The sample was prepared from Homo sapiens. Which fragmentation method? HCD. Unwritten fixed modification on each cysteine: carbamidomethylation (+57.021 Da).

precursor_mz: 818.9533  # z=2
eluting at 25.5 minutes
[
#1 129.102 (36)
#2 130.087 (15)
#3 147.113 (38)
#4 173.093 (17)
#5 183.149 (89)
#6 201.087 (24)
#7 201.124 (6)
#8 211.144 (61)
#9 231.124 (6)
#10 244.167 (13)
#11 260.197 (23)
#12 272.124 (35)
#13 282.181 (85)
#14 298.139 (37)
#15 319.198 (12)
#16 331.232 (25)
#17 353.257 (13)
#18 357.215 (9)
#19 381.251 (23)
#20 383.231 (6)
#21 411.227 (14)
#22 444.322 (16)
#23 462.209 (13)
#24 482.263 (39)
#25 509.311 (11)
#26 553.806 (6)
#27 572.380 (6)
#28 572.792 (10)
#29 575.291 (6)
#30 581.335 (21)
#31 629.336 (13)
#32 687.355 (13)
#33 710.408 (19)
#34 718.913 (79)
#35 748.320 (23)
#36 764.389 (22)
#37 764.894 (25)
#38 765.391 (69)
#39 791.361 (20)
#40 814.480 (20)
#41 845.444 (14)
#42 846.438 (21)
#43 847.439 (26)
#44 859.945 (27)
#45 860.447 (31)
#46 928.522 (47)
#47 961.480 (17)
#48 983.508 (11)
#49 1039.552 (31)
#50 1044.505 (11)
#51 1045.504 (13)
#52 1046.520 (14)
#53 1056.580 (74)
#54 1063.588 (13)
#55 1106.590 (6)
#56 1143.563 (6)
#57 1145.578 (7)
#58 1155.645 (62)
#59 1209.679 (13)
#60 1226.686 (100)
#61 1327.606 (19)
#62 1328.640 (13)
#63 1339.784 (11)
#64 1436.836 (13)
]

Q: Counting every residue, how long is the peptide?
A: 15 residues long.

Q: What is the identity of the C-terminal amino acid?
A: K = lysine.

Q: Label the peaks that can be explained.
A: 147.113 y1 | 260.197 y2 | 331.232 y3 | 444.322 y4 | 572.380 y5 | 814.480 y7 | 928.522 y8 | 1056.580 y9 | 1155.645 y10 | 1226.686 y11 | 1339.784 y12 | 1436.836 y13 | 718.913 y13(2+) | 201.087 b2 | 298.139 b3 | 411.227 b4 | 482.263 b5 | 581.335 b6 | 129.102 y1-18 | 130.087 y1-17 | 1039.552 y9-17 | 1209.679 y11-17 | 710.408 y13-17(2+) | 173.093 a2 | 383.231 a4 | 183.149 internal PI-28 | 211.144 internal PI | 282.181 internal PIA | 381.251 internal PIAV | 509.311 internal PIAVQ

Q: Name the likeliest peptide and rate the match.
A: AEPIAVQNNQQLALK
Assignment confidence: 99%